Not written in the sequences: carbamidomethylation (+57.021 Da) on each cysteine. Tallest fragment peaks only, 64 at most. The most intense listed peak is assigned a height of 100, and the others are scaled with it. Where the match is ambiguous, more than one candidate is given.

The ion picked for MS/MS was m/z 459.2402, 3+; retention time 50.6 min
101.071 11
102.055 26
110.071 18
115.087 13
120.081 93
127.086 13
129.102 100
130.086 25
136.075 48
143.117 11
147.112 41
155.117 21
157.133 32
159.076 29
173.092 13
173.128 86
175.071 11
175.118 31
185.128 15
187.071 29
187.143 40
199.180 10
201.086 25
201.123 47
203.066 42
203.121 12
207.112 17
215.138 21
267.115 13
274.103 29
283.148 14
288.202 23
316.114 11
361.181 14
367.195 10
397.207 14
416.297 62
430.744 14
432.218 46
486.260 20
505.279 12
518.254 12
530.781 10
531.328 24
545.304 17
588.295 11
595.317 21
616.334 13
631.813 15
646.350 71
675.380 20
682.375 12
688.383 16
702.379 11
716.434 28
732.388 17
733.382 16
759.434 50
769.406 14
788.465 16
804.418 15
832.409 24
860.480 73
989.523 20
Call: LSDAQ(+0.98)TIDDLRK
P(correct): 99%
Elemental formula: C57H98N16O23; Calculated monoisotopic mass: 1374.6991 Da; Precursor error: -0.2 ppm; Order taken from the database: L10-R11
Peak annotations: y1-H2O 129.102, a2 173.128, y7 860.480, y5 646.350, y3 416.297, y6 759.434, b2 201.123, y1 147.112, internal SDA 274.103, y1-NH3 130.086, y4 531.328, y8 989.523, y8-H2O(2+) 486.260, y11(2+) 631.813, y7(2+) 430.744, y10(2+) 588.295, internal DAQ(+0.98) 316.114, y9(2+) 530.781

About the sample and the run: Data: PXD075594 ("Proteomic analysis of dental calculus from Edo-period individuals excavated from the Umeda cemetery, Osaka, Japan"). The sample: organism: Homo sapiens; material: dental calculus (archaeological). Peptides were generated by digestion with trypsin. Mass spectrometer: Q Exactive Plus. Fragmentation method: HCD.